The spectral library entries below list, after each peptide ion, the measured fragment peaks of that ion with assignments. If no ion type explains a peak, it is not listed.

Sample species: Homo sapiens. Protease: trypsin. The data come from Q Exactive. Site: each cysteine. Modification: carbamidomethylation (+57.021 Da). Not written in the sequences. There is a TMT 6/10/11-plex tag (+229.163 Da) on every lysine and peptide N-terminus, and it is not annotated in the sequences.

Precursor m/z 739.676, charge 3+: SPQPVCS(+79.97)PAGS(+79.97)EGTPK
102.056 : 18 [immonium E]; 169.133 : 106 [int. PV-CO]; 197.129 : 19 [int. PV]; 226.119 : 46 [int. PQ]
230.171 : 142 [tag ion]; 237.168 : 55 [y2++]; 289.209 : 21 [a1]; 317.203 : 122 [b1]
336.099 : 23 [int. S(+79.97)PA]; 376.277 : 125 [y1]; 443.746 : 38 [y7-H3PO4++]; 473.330 : 999 [y2]
514.321 : 98 [a3]; 527.791 : 119 [y9-H3PO4++]; 542.316 : 838 [b3]; 574.378 : 72 [y3]
631.401 : 253 [y4]; 886.484 : 222 [y7-H3PO4]; 898.467 : 91 [b6]; 957.519 : 82 [y8-H3PO4]
967.492 : 225 [b7-H3PO4]
Confidence: very high

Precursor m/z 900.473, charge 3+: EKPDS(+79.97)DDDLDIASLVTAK
201.123 : 23 [int. SL]; 230.170 : 130 [tag ion]; 358.738 : 91 [b2++]; 359.208 : 34 [b1]
376.275 : 172 [y1]; 447.312 : 190 [y2]; 464.778 : 244 [b4++]; 499.289 : 99 [b5-H3PO4++]
548.360 : 504 [y3]; 556.803 : 143 [b6-H3PO4++]; 605.792 : 56 [b6++]; 614.316 : 154 [b7-H3PO4++]
647.428 : 429 [y4]; 663.306 : 58 [b7++]; 671.829 : 334 [b8-H3PO4++]; 716.470 : 91 [b2]
720.817 : 146 [b8++]; 728.372 : 92 [b9-H3PO4++]; 760.512 : 144 [y5]; 785.884 : 999 [b10-H3PO4++]
834.872 : 403 [b10++]; 842.427 : 315 [b11-H3PO4++]; 847.544 : 282 [y6]; 867.812 : 169 [p-H3PO4+++]
877.943 : 342 [b12-H3PO4++]; 891.414 : 127 [b11++]; 918.581 : 265 [y7]; 921.460 : 208 [b13-H3PO4++]
926.932 : 107 [b12++]; 961.445 : 161 [b13-H2O++]; 978.005 : 72 [b14-H3PO4++]; 1031.670 : 91 [y8]
1146.690 : 57 [y9]
Confidence: very high